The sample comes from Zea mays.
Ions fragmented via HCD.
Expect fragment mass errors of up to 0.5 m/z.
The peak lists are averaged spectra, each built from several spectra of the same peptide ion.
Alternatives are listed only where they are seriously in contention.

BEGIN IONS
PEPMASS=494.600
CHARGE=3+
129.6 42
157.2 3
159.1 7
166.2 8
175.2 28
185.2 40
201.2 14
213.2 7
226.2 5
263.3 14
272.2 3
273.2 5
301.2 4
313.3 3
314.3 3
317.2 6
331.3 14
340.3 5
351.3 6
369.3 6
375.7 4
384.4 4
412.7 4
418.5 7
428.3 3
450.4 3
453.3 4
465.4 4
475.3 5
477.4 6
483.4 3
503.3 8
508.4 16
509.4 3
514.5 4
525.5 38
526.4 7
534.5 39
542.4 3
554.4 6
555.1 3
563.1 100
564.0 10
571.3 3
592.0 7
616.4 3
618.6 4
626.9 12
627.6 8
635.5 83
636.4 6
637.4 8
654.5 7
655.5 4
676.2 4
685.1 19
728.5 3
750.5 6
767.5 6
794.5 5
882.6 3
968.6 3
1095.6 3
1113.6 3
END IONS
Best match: LVSDNWIEPPRR (0.99)
Modified residues: none
Molecular formula: C66H104N20O19
Matched intensity: 53%
Residues the ladder does not order: I7-E8
Identified fragments: y1-H2O at 157.2; imm(W) at 159.1; y2^2 at 166.2; y1 at 175.2; a2 at 185.2; b2 at 213.2; y4^2 at 263.3; a3 at 272.2; y2-H2O at 313.3; y2-NH3 at 314.3; y2 at 331.3; y6^2 at 384.4; y3 at 428.3; y7^2 at 477.4; y4-NH3 at 508.4; y4-NH3 isotope at 509.4; y4 at 525.5; y4 isotope at 526.4; y8^2 at 534.5; y9^2 at 592.0; y10^2 at 635.5; y5-NH3 at 637.4; y11^2 at 685.1; y6-NH3 at 750.5; y6 at 767.5